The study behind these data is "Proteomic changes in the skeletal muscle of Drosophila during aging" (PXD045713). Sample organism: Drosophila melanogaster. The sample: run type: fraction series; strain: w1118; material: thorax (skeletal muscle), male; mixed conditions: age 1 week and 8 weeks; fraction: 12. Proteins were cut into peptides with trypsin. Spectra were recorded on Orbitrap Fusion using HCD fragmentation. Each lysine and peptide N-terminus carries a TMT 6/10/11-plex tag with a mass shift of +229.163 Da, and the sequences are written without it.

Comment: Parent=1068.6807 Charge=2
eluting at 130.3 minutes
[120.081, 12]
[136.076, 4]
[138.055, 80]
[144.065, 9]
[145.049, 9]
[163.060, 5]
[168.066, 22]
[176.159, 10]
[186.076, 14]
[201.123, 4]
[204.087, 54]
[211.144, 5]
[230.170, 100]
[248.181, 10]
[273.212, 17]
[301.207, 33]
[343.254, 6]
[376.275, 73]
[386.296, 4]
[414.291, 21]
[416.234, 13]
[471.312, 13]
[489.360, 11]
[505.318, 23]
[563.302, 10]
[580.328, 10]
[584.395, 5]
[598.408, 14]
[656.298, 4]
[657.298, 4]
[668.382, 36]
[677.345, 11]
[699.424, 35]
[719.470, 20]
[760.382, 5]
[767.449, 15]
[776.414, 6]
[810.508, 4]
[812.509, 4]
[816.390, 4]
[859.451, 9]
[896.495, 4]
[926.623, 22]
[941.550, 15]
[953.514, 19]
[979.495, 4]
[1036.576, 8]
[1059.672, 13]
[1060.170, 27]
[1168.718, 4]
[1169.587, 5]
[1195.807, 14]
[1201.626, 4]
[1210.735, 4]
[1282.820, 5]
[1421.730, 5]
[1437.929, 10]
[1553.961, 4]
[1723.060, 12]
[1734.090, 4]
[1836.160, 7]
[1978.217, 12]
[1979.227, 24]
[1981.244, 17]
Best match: AIGLDLELRPINLLK - confident
Cleavages seen: 10 of 14
Precursor neutral mass: 2135.347 Da
Residues the ladder does not order: L8-R9, P10-L13
Peak annotations: 230.170 cleaved tag | 376.275 y1 | 699.424 b5 | 301.207 b1 | 1060.170 parent-NH3^2 | 926.623 y6 | 414.291 b2 | 719.470 y10^2 | 273.212 a1 | 941.550 b7 | 598.408 y8^2 | 1195.807 y8 | 1059.672 parent-H2O^2 | 471.312 b3 | 1723.060 y13 | 489.360 y2 | 1437.929 y10 | 1836.160 y14 | 584.395 b4 | 812.509 b6 | 1210.735 b9 | 386.296 a2